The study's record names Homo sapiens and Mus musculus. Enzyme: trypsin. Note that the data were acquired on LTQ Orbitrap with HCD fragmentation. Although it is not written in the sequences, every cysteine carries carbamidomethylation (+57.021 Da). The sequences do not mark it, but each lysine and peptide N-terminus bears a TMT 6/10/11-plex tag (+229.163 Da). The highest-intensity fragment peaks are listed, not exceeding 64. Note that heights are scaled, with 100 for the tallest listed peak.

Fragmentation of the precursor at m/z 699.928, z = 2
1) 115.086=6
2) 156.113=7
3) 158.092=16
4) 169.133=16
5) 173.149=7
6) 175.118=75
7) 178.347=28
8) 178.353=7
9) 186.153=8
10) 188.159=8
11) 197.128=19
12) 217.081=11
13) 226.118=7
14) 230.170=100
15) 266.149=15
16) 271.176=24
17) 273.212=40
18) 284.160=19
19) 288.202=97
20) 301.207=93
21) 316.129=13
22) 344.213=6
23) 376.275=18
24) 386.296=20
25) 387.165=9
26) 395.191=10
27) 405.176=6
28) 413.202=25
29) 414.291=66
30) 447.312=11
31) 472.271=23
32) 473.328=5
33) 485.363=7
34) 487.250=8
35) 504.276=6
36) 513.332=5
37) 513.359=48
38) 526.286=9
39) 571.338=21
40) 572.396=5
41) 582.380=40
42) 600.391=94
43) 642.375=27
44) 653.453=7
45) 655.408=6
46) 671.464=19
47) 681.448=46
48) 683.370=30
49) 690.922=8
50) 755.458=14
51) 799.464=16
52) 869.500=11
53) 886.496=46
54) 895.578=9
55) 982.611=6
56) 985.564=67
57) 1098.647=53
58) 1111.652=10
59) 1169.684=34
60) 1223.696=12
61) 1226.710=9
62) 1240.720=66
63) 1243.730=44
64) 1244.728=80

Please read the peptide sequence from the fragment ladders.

The precursor's neutral mass is 1397.841 Da, given m/z 699.928 and charge 2+.

y series, read from the C-terminus, starting from water plus a proton (19.018):
y1 175.118: +156.100 = R
y2 288.202: +113.084 = L/I
y4 504.276: +216.074 = a gap consistent with D + T, or E + S
y(n) 799.464: +295.188 = a gap that this step does not resolve
y(n) 886.496: +87.032 = S
y(n) 985.564: +99.068 = V
y(n) 1098.647: +113.083 = L/I
MH+ exceeds the last y ion by 300.20, corresponding to A with the terminal +229.16

In the b series, reading runs from the N-terminus and begins at a proton (1.007):
b1 301.207: +300.200 = A with the terminal +229.16
b2 414.291: +113.084 = L/I
b3 513.359: +99.068 = V
b4 600.391: +87.032 = S
b(n) 895.578: +295.187 = a gap that this step does not resolve
b(n) 982.611: +87.033 = S
b(n) 1111.652: +129.041 = E
How far from the last b ion to MH+ minus water? 269.19 = a gap consistent with L/I + R

Combined: ALVS[295.187]SELR. These steps give only the mass of each gap. L stands for leucine or isoleucine, which have the same mass.

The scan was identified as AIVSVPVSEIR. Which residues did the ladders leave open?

295.187 = VPV (calculated 295.190)
Whole peptide: calculated 1397.845 Da, measured 1397.841.

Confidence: 99%
Identified fragments:
ion	m/z
cleaved tag	230.170
y(2)	288.202
b(4)	600.391
b(1)	301.207
y(1)	175.118
y(9)	985.564
b(2)	414.291
y(10)	1098.647
b(3)	513.359
y(8)	886.496
b(5)-H2O	681.448
b(4)-H2O	582.380
a(1)	273.212
y(6)-NH3	683.370
internal PVSE	413.202
y(2)-NH3	271.176
a(2)	386.296
internal VP	197.128
internal SVP	284.160
y(7)	799.464
internal VP-CO	169.133
y(1)-NH3	158.092
internal SVP-H2O	266.149
internal SE	217.081
b(9)	1111.652
b(7)	895.578
internal PVSEI	526.286
y(4)-NH3	487.250
parent-H2O++	690.922
a(3)	485.363
b(8)	982.611
y(4)	504.276
a(4)	572.396